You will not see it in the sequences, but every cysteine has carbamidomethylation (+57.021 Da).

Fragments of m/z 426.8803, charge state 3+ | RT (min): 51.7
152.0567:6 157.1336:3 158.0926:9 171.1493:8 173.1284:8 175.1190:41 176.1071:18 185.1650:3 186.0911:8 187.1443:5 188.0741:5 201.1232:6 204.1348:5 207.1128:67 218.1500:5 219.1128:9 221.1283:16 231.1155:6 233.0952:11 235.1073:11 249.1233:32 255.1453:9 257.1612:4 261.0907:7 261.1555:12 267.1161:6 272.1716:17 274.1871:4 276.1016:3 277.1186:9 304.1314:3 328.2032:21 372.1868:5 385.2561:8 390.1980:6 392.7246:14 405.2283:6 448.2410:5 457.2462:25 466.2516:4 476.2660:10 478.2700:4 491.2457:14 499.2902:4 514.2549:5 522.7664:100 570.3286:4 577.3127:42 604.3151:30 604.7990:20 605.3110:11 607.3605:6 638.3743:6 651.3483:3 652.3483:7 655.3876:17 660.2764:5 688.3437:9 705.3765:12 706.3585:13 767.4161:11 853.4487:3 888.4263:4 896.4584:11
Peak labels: [(175.1190, "y1 +R"), (272.1716, "y2 +P"), (385.2561, "y3 +L"), (328.2032, "y5++ +NR"), (392.7246, "y6++ +E"), (457.2462, "y7++ +E"), (522.7664, "y8++ +M"), (235.1073, "b2 +AY"), (158.0926, "y1-NH3"), (255.1453, "y2-NH3"), (638.3743, "y5-NH3"), (767.4161, "y6-NH3"), (896.4584, "y7-NH3"), (448.2410, "y7-H2O++"), (514.2549, "y8-NH3++"), (207.1128, "a2"), (233.0952, "internal-ME-CO"), (261.0907, "internal-ME")]
Best hit: AYMEENRLPR
Confidence in the match: 99%
Also possible: none
Mods: none
Chemical formula: C54H87N17O17S
Theoretical neutral mass: 1277.6187 Da
Precursor mass error: +0.3 ppm
Matched intensity: 47%
Backbone bonds with an ion: 7 of 9
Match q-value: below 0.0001
Protein match: Adenosine 5'-phosphosulfate reductase (cysH, Q5LQ61)
Residues: 189-198
Order taken from the database: A1-Y2, N6-R7

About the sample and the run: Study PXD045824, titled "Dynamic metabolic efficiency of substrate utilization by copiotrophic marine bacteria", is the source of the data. Species in the dataset: Alteromonas macleodii and Ruegeria pomeroyi DSS-3. Recorded for this sample: strain: DSS-3; material: cells; medium: glucose + acetate. Digested with trypsin. Spectra were acquired on Orbitrap Fusion.